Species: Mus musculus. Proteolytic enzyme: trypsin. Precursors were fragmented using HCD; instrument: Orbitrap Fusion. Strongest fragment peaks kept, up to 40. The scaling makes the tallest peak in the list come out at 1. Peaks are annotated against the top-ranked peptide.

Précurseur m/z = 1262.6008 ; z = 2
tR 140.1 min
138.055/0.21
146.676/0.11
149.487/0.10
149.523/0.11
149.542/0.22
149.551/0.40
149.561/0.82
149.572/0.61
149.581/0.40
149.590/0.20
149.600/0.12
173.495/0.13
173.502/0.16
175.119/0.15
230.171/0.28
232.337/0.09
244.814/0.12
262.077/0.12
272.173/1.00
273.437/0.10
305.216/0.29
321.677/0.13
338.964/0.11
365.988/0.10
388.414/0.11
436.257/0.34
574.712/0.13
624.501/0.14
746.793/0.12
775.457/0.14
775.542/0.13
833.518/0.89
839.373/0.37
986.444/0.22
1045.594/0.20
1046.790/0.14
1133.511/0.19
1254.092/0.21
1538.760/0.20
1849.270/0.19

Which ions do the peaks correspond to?
y1 at 175.119, y2 at 272.173, whole tag at 305.216, b1 at 436.257, y4 at 833.518, b4 at 839.373, b5 at 986.444, y6 at 1045.594, b6 at 1133.511, prec-NH3^2+ at 1254.092, y10 at 1538.760

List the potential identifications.
1) (+304.21)-MC(+57.02)NEFFEGC(+57.02)PDK(+304.21)EPR, 99%